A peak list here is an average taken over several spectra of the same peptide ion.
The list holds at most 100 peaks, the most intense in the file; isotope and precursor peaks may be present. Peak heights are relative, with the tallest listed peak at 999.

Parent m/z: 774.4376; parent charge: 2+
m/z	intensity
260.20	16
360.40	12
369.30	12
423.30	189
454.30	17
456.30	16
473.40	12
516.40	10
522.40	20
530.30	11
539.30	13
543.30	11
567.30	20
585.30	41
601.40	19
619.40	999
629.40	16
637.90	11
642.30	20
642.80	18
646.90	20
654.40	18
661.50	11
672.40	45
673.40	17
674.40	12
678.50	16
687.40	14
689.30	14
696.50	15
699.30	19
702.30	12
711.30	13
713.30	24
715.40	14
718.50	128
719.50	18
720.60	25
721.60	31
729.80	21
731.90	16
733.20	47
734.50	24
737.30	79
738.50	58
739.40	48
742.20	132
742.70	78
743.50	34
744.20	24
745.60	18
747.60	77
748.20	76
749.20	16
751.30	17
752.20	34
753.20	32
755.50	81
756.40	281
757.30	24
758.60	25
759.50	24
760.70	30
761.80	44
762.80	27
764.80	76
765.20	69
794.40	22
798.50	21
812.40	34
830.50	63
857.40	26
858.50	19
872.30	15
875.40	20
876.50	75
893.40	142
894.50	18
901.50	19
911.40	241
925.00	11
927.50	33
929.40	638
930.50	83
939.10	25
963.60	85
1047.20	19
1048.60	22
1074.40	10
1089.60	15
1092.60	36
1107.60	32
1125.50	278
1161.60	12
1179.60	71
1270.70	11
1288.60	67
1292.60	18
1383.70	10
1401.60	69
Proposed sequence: GVVISESTGVPVYLK (prob. 99%)
Modifications: none
Chemical formula: C71H118N16O22
Backbone bonds with an ion: 11 of 14
Source protein: Threonine dehydratase, mitochondrial (SPBC1677.03c, O94634)
Position in protein: 119-133
Order not fixed by the main ion series: G1-V3, T8-G9
Peaks accounted for:
mz,ion
423.30,y(3)
522.40,y(4)
619.40,y(5)
718.50,y(6)
876.50,y(8)
963.60,y(9)
1092.60,y(10)
1179.60,y(11)
646.90,y(12)(2+)
585.30,b(6)
672.40,b(7)
830.50,b(9)
929.40,b(10)
1125.50,b(12)
1288.60,b(13)
1401.60,b(14)
567.30,b(6)-H2O
755.50,b(8)-H2O
756.40,b(8)-NH3
812.40,b(9)-H2O
911.40,b(10)-H2O
1107.60,b(12)-H2O
673.40,b(7) 13C
719.50,y(6) 13C
757.30,b(8)-NH3 13C
930.50,b(10) 13C

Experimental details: The sample originates from Schizosaccharomyces pombe. Fragmentation was carried out by CID. Fragments were measured at unit resolution, so match them within 0.5 m/z.